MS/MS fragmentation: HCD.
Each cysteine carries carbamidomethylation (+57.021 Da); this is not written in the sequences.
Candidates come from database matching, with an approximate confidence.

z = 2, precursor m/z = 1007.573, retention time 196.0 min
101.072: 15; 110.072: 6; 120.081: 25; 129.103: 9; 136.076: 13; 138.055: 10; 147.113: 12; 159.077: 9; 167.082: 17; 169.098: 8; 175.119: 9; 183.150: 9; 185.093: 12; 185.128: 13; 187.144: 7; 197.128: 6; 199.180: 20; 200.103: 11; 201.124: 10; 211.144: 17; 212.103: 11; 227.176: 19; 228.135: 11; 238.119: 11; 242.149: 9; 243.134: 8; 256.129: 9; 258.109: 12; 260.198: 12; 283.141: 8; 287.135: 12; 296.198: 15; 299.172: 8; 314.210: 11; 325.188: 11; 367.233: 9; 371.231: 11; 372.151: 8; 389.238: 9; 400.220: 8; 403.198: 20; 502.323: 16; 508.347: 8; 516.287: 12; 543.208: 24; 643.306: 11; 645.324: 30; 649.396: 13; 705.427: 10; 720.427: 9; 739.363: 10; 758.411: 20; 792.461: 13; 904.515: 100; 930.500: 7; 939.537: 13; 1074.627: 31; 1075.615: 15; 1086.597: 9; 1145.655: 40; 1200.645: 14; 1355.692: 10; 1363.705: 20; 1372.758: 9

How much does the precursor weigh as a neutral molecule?
The neutral mass is 2013.131 Da, from (m/z − 1.00728) × 2.

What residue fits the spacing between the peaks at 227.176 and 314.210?
Observed 87.034, residue mass 87.032, matched to serine (S).

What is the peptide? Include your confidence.
LLSAQENIAGIPSAFLELK, confident, 99%

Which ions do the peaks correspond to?
147.113 is y1 | 260.198 is y2 | 389.238 is y3 | 502.323 is y4 | 649.396 is y5 | 720.427 is y6 | 904.515 is y8 | 1074.627 is y10 | 1145.655 is y11 | 1372.758 is y13 | 227.176 is b2 | 314.210 is b3 | 129.103 is y1-H2O | 371.231 is y3-H2O | 296.198 is b3-H2O | 367.233 is b4-H2O | 739.363 is b7-NH3 | 199.180 is a2 | 159.077 is internal-SA | 167.082 is internal-PS-H2O | 183.150 is internal-IP-CO | 185.093 is internal-PS | 185.128 is internal-IA | 200.103 is internal-AQ | 201.124 is internal-LS | 211.144 is internal-IP | 228.135 is internal-NI | 238.119 is internal-PSA-H2O | 242.149 is internal-IAG | 243.134 is internal-LE | 256.129 is internal-PSA | 258.109 is internal-QE | 287.135 is internal-SAQ | 299.172 is internal-NIA | 372.151 is internal-QEN | 400.220 is internal-LSAQ | 403.198 is internal-PSAF | 645.324 is internal-PSAFLE | 101.072 is imm(Q) | 120.081 is imm(F)

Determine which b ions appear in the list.
b2 and b3.

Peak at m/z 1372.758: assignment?
The peak at m/z 1372.758 is assigned to y13, which represents the last 13 residues (NIAGIPSAFLELK), charge 1+.

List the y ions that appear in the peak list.
y1, y2, y3, y4, y5, y6, y8, y10, y11 and y13.

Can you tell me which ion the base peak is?
m/z 904.515 represents y8, namely the last 8 residues (PSAFLELK), charge 1+.